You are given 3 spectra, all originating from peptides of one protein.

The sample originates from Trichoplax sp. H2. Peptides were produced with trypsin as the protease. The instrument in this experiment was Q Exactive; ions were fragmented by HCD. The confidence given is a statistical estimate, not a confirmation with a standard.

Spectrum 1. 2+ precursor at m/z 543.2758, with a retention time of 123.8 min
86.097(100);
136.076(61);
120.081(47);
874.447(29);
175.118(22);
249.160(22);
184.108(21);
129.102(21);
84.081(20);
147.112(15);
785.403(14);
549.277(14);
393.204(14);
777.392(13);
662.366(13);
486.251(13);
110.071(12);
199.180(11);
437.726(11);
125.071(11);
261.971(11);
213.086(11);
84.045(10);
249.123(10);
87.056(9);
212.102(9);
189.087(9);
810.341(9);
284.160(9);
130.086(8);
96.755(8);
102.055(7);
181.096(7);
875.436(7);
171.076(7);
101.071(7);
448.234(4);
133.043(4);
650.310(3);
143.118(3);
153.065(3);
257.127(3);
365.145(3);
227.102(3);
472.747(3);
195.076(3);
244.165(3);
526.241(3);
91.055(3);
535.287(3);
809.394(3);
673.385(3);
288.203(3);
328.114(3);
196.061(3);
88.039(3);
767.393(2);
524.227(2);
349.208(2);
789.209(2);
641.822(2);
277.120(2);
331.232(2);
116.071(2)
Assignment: NPPDITC(+57.02)LR
Certainty: 99%
Alternatives: none in contention
Marked peaks:
| m/z | ion |
|---|---|
| 175.12 | y1+ |
| 288.20 | y2+ |
| 448.23 | y3+ |
| 549.28 | y4+ |
| 662.37 | y5+ |
| 777.39 | y6+ |
| 874.45 | y7+ |
| 437.73 | y7++ |
| 486.25 | y8++ |
| 212.10 | b2+ |
| 195.08 | b2-NH3+ |
| 87.06 | a1+ |
| 184.11 | a2+ |
| 86.10 | imm L/I |
| 88.04 | imm D |
| 133.04 | imm C(cam) |
Apparently also in the isolation window: YLC(+57.02)DWTTK [z=2] - y1+ 147.11, y3+ 349.21, y4+ 535.29, y5+ 650.31, y6+ 810.34

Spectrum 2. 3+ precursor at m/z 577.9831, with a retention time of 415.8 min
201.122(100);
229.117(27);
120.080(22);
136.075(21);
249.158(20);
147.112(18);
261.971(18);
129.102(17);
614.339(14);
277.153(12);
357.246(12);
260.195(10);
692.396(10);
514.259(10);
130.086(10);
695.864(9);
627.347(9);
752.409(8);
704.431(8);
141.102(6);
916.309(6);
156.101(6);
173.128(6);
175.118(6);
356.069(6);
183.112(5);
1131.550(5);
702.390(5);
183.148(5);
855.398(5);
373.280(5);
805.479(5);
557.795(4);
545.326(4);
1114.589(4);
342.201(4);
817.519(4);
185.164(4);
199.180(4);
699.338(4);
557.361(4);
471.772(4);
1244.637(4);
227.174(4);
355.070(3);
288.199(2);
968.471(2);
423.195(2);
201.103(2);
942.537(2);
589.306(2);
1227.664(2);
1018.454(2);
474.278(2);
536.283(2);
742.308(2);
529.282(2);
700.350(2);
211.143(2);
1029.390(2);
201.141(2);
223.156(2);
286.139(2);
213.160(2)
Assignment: DILYLGDHIFGDILK
Certainty: 99%
Alternatives: none in contention
Marked peaks:
| m/z | ion |
|---|---|
| 147.11 | y1+ |
| 260.20 | y2+ |
| 373.28 | y3+ |
| 545.33 | y5+ |
| 692.40 | y6+ |
| 805.48 | y7+ |
| 942.54 | y8+ |
| 471.77 | y8++ |
| 529.28 | y9++ |
| 1114.59 | y10+ |
| 557.80 | y10++ |
| 1227.66 | y11+ |
| 614.34 | y11++ |
| 695.86 | y12++ |
| 752.41 | y13++ |
| 229.12 | b2+ |
| 342.20 | b3+ |
| 1244.64 | b11+ |
| 129.10 | y1-H2O+ |
| 130.09 | y1-NH3+ |
| 201.12 | a2+ |
| 199.18 | internal IL-CO |
| 227.17 | internal IL |
| 249.16 | internal LY-CO |
| 277.15 | internal LY |
| 286.14 | internal LGD |
| 423.20 | internal LGDH |
| 120.08 | imm F |
| 136.08 | imm Y |

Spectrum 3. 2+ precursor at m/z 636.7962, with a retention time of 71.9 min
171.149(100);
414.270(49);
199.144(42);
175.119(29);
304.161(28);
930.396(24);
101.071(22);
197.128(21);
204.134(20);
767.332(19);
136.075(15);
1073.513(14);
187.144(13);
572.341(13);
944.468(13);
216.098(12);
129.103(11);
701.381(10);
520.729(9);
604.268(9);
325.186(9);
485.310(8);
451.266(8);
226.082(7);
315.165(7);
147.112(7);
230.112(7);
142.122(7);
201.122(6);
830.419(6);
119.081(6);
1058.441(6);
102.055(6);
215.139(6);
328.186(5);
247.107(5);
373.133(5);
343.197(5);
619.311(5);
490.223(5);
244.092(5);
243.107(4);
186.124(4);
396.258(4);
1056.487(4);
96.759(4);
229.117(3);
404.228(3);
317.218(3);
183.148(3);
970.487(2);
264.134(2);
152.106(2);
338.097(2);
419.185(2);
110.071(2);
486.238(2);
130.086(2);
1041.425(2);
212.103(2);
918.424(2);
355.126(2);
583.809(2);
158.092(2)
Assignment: LTQYYNADER
Certainty: 99%
Alternatives: none in contention
Marked peaks:
| m/z | ion |
|---|---|
| 175.12 | y1+ |
| 304.16 | y2+ |
| 419.19 | y3+ |
| 490.22 | y4+ |
| 604.27 | y5+ |
| 767.33 | y6+ |
| 930.40 | y7+ |
| 1058.44 | y8+ |
| 215.14 | b2+ |
| 343.20 | b3+ |
| 158.09 | y1-NH3+ |
| 1041.43 | y8-NH3+ |
| 520.73 | y8-H2O++ |
| 197.13 | b2-H2O+ |
| 325.19 | b3-H2O+ |
| 187.14 | a2+ |
| 101.07 | imm Q |
| 102.06 | imm E |
| 136.08 | imm Y |
Apparently also in the isolation window: VVENEESAPLGK [z=2] - y1+ 147.11, b2+ 199.14, y2+ 204.13, y3+ 317.22, b3+ 328.19, y4+ 414.27, y5+ 485.31, y6+ 572.34, y7+ 701.38, y8+ 830.42, y9+ 944.47, y10+ 1073.51

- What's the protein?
  Cytosolic purine 5'-nucleotidase (TRIADDRAFT_64353, B3SB65, Trichoplax adhaerens).

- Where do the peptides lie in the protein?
  LTQYYNADER (17-26), DILYLGDHIFGDILK (346-360), NPPDITCLR (412-420).

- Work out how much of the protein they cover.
  Sequence coverage: 34/582 residues, 6%.